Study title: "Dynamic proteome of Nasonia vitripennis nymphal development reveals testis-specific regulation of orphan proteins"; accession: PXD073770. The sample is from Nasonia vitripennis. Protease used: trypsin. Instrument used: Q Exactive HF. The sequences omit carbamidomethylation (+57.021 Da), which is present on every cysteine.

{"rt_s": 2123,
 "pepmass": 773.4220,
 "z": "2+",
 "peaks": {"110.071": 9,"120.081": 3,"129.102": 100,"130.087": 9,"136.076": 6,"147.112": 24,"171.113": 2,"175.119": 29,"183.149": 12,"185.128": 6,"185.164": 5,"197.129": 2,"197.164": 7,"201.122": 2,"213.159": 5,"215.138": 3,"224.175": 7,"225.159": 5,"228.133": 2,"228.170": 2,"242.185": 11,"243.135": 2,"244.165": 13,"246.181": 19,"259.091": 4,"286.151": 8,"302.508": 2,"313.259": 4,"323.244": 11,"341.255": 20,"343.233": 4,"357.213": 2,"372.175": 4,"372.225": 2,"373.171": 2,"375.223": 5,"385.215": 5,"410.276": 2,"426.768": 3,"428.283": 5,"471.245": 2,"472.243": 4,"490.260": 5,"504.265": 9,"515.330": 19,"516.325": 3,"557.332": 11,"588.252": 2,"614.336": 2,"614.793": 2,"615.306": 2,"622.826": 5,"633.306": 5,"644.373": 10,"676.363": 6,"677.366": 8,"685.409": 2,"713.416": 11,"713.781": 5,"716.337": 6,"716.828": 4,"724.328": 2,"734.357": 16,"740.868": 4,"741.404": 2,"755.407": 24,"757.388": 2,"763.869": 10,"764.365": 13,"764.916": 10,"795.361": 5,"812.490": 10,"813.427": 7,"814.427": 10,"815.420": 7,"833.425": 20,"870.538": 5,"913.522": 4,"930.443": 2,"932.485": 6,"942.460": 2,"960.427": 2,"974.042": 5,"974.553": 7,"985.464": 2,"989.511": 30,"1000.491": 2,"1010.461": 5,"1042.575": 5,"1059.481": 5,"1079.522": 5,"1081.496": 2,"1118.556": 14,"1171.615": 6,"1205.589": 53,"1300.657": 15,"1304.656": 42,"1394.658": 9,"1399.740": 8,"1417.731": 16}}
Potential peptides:
1. KLVSEGVVTEEEVK | 99%
PTMs: none
Monoisotopic mass: 1544.8298 Da
Precursor mass error: -0.2 ppm
Matched intensity: 62%
Cleavages seen: 13 of 13
Precursor neutral mass: 1544.829 Da
Marked peaks:
- 129.102: y_1-H2O
- 130.087: y_1-NH3
- 147.112: y_1
- 185.164: internal LV-CO
- 201.122: internal VT
- 213.159: internal LV
- 224.175: b_2-H2O
- 225.159: b_2-NH3
- 228.170: y_2-H2O
- 242.185: b_2
- 246.181: y_2
- 259.091: internal EE
- 313.259: a_3
- 323.244: b_3-H2O
- 341.255: b_3
- 357.213: b_7++
- 373.171: internal VSEG
- 375.223: y_3
- 410.276: b_4-H2O
- 428.283: b_4
- 504.265: y_4
- 557.332: b_5
- 633.306: y_5
- 713.416: b_7
- 716.337: y_6-H2O
- 734.357: y_6
- 764.916: precursor-NH3++
- 812.490: b_8
- 815.420: y_7-H2O
- 833.425: y_7
- 913.522: b_9
- 932.485: y_8
- 989.511: y_9
- 1042.575: b_10
- 1118.556: y_10
- 1171.615: b_11
- 1205.589: y_11
- 1300.657: b_12
- 1304.656: y_12
- 1399.740: b_13
- 1417.731: y_13